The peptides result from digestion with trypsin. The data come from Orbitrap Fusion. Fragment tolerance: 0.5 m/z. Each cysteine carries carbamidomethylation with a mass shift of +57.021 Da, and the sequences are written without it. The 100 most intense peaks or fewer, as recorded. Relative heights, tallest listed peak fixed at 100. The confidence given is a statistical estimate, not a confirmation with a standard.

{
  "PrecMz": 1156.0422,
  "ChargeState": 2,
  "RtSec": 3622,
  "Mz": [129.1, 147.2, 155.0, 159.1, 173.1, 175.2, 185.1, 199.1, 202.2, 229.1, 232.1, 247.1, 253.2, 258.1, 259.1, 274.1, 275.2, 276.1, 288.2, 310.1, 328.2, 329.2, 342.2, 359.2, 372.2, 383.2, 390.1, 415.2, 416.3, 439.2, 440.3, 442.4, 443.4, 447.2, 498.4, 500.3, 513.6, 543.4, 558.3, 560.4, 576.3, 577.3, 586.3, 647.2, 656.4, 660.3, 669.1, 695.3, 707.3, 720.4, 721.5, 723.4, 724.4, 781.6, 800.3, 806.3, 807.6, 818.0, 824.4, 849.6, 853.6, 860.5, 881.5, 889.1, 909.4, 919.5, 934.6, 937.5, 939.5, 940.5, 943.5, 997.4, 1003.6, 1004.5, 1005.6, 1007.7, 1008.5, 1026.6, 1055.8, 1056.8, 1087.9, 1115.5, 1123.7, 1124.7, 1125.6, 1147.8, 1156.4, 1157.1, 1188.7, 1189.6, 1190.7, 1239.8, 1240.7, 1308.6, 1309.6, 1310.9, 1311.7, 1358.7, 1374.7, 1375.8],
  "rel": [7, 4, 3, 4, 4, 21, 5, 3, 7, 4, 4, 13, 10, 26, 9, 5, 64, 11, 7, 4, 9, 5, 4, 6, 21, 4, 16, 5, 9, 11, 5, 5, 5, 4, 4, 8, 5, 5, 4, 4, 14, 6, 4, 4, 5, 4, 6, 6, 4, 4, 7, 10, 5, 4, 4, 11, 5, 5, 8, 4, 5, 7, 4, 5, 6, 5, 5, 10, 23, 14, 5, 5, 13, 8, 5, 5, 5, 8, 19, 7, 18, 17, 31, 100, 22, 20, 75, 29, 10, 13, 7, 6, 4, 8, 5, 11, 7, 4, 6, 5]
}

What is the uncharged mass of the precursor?
2310.070 Da, where the mass equals 2 times (m/z − 1.00728).

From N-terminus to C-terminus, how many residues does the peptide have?
21 residues in total.

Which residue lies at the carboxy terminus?
It is arginine (R).

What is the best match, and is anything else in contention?
HHDGEFTIADGQPGEITM(+15.99)ALR
Certainty: near certain, 99%

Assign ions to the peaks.
175.2  y1
247.1  a2
258.1  b2-NH3
275.2  b2
288.2  y2
359.2  y3
372.2  b3-H2O
390.1  b3
447.2  b4
558.3  b5-H2O
576.3  b5
577.3  b5 isotope
695.3  a6
720.4  y6
723.4  b6
724.4  b6 isotope
806.3  b7-H2O
824.4  b7
849.6  y7
909.4  a8
919.5  b8-H2O
937.5  b8
1003.6  y9
1004.5  y9 isotope
1008.5  b9
1087.9  y20²⁺
1123.7  b10
1188.7  y11
1308.6  b12
1309.6  b12 isotope
1374.7  y13
1375.8  y13 isotope

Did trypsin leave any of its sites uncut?
Count: 0.